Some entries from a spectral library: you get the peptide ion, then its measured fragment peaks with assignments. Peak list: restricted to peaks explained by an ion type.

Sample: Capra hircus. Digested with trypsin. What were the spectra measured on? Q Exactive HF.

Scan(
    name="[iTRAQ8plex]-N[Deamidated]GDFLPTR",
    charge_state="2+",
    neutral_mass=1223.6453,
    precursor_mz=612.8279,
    msms=[
    (112.09, 9, "imm(R-NH3)"),
    (158.09, 9, "y1-NH3"),
    (171.11, 11, "internal-PT-CO"),
    (175.12, 50, "y1"),
    (181.10, 5, "internal-PT-H2O"),
    (199.11, 15, "internal-PT"),
    (259.14, 17, "y2-NH3"),
    (320.12, 9, "internal-GDF"),
    (356.19, 79, "y3-NH3"),
    (373.22, 36, "y3"),
    (420.24, 51, "b1"),
    (469.28, 5, "y4-NH3"),
    (477.26, 3, "b2"),
    (486.30, 11, "y4"),
    (574.27, 3, "b3-H2O"),
    (592.28, 38, "b3"),
    (633.37, 100, "y5"),
    (711.36, 8, "a4"),
    (739.35, 28, "b4"),
    (748.40, 3, "y6"),
    (787.40, 3, "y7-H2O"),
    (805.42, 89, "y7"),
    (824.45, 6, "a5"),
    (852.43, 12, "b5")
]
)
Estimated confidence: almost certain, 99%

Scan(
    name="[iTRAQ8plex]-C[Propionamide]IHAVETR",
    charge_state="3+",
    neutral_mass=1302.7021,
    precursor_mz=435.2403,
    msms=[
    (110.07, 100, "imm(H)"),
    (112.09, 4, "imm(R-NH3)"),
    (158.09, 8, "y1-NH3"),
    (175.12, 17, "y1"),
    (209.10, 7, "internal-HA"),
    (259.14, 4, "y2-NH3"),
    (276.17, 14, "y2"),
    (356.69, 4, "y6++"),
    (365.21, 5, "b3++"),
    (400.72, 3, "b4++"),
    (405.21, 3, "y3"),
    (479.25, 23, "b1"),
    (504.28, 7, "y4"),
    (575.32, 20, "y5"),
    (592.34, 5, "b2"),
    (712.38, 6, "y6")
]
)
Estimated confidence: highly likely, 90%

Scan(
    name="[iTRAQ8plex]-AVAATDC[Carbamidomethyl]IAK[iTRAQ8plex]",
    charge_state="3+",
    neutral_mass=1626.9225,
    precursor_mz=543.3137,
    msms=[
    (133.04, 46, "imm(C(cam))"),
    (143.08, 4, "internal-AA"),
    (199.07, 4, "internal-TD-H2O"),
    (217.08, 7, "internal-TD"),
    (276.06, 10, "internal-DC[Carbamidomethyl]"),
    (305.21, 11, "tag ion"),
    (348.25, 8, "a1"),
    (376.25, 93, "b1"),
    (447.32, 21, "a2"),
    (451.32, 52, "y1"),
    (475.32, 91, "b2"),
    (518.36, 7, "a3"),
    (522.35, 97, "y2"),
    (546.35, 100, "b3"),
    (617.39, 45, "b4"),
    (635.44, 15, "y3"),
    (700.43, 7, "b5-H2O"),
    (718.44, 9, "b5"),
    (815.45, 4, "b6-H2O"),
    (833.47, 28, "b6"),
    (965.50, 7, "a7"),
    (993.50, 9, "b7")
]
)
Estimated confidence: almost certain, 99%

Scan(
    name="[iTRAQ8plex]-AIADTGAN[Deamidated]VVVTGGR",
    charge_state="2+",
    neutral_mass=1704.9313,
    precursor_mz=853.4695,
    msms=[
    (175.12, 18, "y1"),
    (272.13, 5, "y3-NH3"),
    (348.25, 11, "a1"),
    (373.18, 7, "y4-NH3"),
    (376.25, 79, "b1"),
    (390.21, 6, "y4"),
    (461.34, 6, "a2"),
    (489.33, 16, "b2"),
    (560.37, 8, "b3"),
    (588.35, 9, "y6"),
    (675.39, 13, "b4"),
    (687.41, 100, "y7"),
    (776.46, 6, "b5"),
    (802.44, 23, "y8"),
    (930.50, 9, "y10"),
    (1031.55, 28, "y11"),
    (1146.58, 9, "y12"),
    (1217.62, 22, "y13"),
    (1330.68, 15, "y14")
]
)
Estimated confidence: almost certain, 99%